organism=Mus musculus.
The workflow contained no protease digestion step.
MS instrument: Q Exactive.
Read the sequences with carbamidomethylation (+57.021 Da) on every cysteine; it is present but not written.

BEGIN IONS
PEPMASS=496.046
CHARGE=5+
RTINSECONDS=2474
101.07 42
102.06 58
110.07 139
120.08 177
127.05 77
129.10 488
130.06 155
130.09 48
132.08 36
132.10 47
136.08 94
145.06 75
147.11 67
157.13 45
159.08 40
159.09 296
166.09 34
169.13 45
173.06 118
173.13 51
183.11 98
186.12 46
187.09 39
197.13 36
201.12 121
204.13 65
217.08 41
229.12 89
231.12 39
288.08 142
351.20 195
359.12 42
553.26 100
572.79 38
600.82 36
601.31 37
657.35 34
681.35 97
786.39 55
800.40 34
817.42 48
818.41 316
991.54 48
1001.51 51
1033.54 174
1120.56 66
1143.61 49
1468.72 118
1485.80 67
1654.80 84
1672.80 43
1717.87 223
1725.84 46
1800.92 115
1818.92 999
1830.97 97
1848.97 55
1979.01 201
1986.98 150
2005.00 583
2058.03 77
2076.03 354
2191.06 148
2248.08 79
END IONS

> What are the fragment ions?
147.11 y1+ +K, 204.13 y2+ +G, 351.20 y3+ +F, 553.26 y5+ +SD, 681.35 y6+ +K, 818.41 y7+ +H, 1033.54 y9+ +SK, 1717.87 y14+, 1818.92 y15+ +T, 2005.00 y16+ +W, 2076.03 y17+ +A, 2191.06 y18+ +D, 2248.08 y19+ +G, 229.12 b2+ +LD, 129.10 y1-H2O+, 130.09 y1-NH3+, 186.12 y2-H2O+, 800.40 y7-H2O+, 572.79 y10-H2O++, 1800.92 y15-H2O+, 1986.98 y16-H2O+, 2058.03 y17-H2O+, 201.12 a2+, 145.06 int. DG-CO, 173.06 int. DG, 217.08 int. ES, 288.08 int. DGD, 359.12 int. DGDA, 102.06 E immonium, 110.07 H immonium, 120.08 F immonium, 159.09 W immonium

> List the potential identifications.
LDGDAWTNRWVESKHKSDFGK
Assignment confidence: almost certain
Lower-ranked matches: none in contention